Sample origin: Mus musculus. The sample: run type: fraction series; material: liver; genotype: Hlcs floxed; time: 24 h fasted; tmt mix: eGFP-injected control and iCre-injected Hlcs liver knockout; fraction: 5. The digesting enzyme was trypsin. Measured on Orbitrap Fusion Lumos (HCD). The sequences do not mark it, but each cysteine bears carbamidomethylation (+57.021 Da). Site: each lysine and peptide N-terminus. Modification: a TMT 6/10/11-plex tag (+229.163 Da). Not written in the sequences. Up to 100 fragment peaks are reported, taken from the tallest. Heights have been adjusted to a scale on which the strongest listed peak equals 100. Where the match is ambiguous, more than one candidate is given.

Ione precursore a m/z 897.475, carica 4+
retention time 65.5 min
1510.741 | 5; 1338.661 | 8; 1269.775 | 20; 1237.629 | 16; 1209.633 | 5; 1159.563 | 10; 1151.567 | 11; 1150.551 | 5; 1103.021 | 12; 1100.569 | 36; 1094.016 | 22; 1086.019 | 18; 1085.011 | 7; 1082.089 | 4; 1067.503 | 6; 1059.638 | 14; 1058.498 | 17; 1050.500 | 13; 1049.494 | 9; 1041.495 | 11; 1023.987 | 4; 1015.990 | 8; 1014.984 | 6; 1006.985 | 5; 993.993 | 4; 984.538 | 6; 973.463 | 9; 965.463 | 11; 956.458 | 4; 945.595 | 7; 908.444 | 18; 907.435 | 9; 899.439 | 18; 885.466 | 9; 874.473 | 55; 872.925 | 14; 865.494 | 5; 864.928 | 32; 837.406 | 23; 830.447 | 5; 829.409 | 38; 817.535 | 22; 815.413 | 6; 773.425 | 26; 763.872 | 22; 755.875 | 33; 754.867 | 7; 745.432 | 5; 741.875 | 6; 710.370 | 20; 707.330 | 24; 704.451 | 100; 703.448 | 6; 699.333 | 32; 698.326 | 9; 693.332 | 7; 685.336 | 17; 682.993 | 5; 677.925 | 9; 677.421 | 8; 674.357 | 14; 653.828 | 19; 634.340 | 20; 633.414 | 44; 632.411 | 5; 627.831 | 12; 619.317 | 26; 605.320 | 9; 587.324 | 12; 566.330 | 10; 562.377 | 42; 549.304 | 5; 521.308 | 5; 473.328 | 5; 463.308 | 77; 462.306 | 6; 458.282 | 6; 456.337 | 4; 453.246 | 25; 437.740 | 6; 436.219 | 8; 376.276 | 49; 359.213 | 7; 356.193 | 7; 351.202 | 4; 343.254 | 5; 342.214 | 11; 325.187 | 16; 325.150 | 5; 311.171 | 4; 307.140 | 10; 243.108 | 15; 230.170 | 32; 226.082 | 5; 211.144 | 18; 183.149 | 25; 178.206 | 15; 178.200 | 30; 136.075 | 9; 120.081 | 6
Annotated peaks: none made
Call: no reliable match